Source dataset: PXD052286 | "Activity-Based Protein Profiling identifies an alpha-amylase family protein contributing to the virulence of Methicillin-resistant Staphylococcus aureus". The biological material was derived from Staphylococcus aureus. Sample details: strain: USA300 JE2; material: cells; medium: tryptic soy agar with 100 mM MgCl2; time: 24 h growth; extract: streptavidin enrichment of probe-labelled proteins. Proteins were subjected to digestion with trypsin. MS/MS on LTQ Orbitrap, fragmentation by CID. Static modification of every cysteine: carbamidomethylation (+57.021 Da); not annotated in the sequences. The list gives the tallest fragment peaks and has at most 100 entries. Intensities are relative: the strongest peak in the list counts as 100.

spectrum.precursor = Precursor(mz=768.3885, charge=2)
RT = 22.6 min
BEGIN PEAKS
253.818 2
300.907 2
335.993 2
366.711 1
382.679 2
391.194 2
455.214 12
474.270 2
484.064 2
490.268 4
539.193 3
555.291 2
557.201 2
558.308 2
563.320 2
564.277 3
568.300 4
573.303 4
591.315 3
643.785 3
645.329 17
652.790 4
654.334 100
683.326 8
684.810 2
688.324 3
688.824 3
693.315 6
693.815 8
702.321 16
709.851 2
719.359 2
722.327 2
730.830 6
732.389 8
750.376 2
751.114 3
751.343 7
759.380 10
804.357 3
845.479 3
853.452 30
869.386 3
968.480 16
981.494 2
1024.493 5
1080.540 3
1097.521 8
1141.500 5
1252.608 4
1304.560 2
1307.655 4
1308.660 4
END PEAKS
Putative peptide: VEPIEN[+0.9840]GLQVGDHK (0.99)
Mods: deamidation on N6
Explained intensity: 63%
Protein: Glyceraldehyde-3-phosphate dehydrogenase 2 (gapA2, P64180)
Location: 58-71
Order not fixed by the main ion series: V1-E2, P3-I4, G7-Q9, V10-D12, H13-K14
Peak assignments: 455.214 -> int PIEN[+0.9840] | 555.291 -> y5 | 568.300 -> b5 | 645.329 -> y12-H2O 2+ | 654.334 -> y12 2+ | 683.326 -> b6 | 709.851 -> y13-H2O 2+ | 722.327 -> b7-H2O | 759.380 -> precursor-H2O 2+ | 853.452 -> y8 | 968.480 -> y9 | 981.494 -> b9 | 1097.521 -> y10 | 1252.608 -> b12 | 1307.655 -> y12 | 1308.660 -> y12 isotope